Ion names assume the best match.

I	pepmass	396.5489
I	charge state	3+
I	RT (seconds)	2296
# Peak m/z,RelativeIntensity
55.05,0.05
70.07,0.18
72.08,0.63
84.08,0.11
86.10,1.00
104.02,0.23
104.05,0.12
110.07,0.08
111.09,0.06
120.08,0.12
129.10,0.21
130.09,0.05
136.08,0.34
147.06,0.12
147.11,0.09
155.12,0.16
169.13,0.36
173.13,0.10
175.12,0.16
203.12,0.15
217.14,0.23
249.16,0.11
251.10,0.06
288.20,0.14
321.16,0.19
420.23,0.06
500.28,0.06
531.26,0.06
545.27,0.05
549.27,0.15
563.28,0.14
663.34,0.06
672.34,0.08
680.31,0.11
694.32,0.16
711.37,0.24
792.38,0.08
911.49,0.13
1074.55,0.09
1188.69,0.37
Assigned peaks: L/I immonium at 86.10, Y immonium at 136.08, y5 at 711.37, y1-H2O at 129.10, y2 at 321.16, P immonium at 70.07, y7 at 911.49, a2 at 249.16, K-NH3 immonium at 84.08, y8 at 1074.55, y1 at 147.11, H immonium at 110.07, y1-NH3 at 130.09
Best match: LYSIHRPC[+71.0371]K - high
Mods: propionamide on C8 | Calculated mass: 1186.6281 Da | Mass error: -2.7 ppm | Share of listed intensity explained: 41% | Protein match: Microfibrillar-associated protein 2 (MFAP2, P55001) | Residues: 107-115

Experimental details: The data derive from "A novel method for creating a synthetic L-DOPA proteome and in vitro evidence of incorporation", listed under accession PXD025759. The sample derives from Homo sapiens. Conditions of this sample: strain: SH-SY5Y; material: cell lysate tryptic digest (pooled, untreated cells); treatment: none (unconverted control digest); dose: none. Proteins were proteolysed with trypsin. Note that the instrument was Q Exactive.